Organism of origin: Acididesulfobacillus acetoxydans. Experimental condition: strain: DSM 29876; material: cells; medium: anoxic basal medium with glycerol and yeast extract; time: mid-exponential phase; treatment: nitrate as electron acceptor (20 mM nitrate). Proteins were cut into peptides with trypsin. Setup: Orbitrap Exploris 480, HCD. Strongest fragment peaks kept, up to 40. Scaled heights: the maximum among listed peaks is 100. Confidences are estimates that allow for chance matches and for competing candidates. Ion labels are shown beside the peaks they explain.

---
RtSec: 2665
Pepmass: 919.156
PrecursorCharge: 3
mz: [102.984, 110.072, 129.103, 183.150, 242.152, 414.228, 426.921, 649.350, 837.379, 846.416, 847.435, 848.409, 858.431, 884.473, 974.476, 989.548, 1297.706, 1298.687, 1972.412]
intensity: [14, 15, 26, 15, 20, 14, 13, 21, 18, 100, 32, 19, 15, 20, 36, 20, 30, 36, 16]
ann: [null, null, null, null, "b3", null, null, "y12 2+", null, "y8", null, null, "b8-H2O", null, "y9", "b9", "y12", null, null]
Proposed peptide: AVAYETIQLPDGSLPLLQPMSEVAGR (60%); or something else (40%)
Observed mass: 2754.446 Da